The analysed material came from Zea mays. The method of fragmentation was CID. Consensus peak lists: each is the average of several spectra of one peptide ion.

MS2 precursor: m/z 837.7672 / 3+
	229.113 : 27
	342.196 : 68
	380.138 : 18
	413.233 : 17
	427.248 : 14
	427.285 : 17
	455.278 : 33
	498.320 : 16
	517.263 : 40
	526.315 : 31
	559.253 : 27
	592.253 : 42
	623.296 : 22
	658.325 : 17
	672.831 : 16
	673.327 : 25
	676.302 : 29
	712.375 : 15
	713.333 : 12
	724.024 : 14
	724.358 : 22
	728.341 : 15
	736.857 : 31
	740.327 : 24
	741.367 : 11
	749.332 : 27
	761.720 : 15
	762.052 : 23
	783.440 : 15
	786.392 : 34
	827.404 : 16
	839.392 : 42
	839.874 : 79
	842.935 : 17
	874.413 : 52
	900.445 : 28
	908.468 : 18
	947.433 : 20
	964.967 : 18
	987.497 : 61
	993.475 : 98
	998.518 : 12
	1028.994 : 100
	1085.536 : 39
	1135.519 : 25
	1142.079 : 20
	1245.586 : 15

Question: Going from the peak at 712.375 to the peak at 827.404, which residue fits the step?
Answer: The peaks are 115.029 apart, matching aspartate (D) with residue mass 115.027.

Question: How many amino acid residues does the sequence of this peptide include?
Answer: Length: 24 residues.

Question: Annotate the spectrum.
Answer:
| m/z | ion |
|---|---|
| 783.440 | y7 |
| 998.518 | y10 +GGT |
| 1245.586 | y12 +SC(cam) |
| 623.296 | y12^2 |
| 672.831 | y13^2 +V |
| 736.857 | y14^2 +Q |
| 786.392 | y15^2 +V |
| 842.935 | y16^2 +I |
| 900.445 | y17^2 +D |
| 964.967 | y18^2 +E |
| 993.475 | y19^2 +G |
| 1028.994 | y20^2 +A |
| 1085.536 | y21^2 +L |
| 724.024 | y21^3 |
| 1142.079 | y22^2 +L |
| 761.720 | y22^3 |
| 229.113 | b2 +VE |
| 342.196 | b3 +L |
| 455.278 | b4 +L |
| 526.315 | b5 +A |
| 712.375 | b7 +GE |
| 827.404 | b8 +D |
| 728.341 | y14-17^2 |
| 427.285 | a4 |
| 498.320 | a5 |
| 427.248 | internal ELLA |
| 673.327 | y13^2 13C |
| 724.358 | y21^3 13C |
| 762.052 | y22^3 13C |

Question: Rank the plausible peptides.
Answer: VELLAGEDIVQVSC(cam)GGTHSVALTR, very high